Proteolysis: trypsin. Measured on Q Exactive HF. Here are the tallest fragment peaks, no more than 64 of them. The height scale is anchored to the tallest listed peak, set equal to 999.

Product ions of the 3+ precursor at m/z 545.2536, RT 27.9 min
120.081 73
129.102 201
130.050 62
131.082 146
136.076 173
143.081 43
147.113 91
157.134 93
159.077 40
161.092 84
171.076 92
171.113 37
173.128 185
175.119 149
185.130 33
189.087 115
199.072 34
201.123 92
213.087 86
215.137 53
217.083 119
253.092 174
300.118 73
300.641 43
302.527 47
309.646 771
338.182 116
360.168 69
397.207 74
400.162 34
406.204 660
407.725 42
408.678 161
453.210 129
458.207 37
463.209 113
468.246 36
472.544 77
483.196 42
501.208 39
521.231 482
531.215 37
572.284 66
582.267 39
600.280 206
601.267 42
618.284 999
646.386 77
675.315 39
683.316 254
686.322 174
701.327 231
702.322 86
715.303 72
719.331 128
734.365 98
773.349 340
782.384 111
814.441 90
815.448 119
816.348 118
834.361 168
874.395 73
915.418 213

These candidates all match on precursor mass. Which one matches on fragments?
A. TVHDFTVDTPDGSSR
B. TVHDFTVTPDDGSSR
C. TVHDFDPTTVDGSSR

A
How many b and y ions match? 16 for A, 10 for B and 9 for C.

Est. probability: 0.99
Assignments:
- imm. F, 120.081
- a2, 173.128
- y1, 175.119
- internal-DT-CO, 189.087
- internal-DT-H2O, 199.072
- b2, 201.123
- internal-PD, 213.087
- internal-DT, 217.083
- internal-HD, 253.092
- b5++, 300.641
- y6++, 309.646
- b3, 338.182
- y7++, 360.168
- internal-HDF, 400.162
- y4, 406.204
- y8-H2O++, 408.678
- b4, 453.210
- b8++, 458.207
- internal-HDFT, 501.208
- y5, 521.231
- a5, 572.284
- b5-H2O, 582.267
- b5, 600.280
- y6, 618.284
- b6-H2O, 683.316
- b6, 701.327
- y7, 719.331
- b7-H2O, 782.384
- y8-H2O, 816.348
- y8, 834.361
- b8, 915.418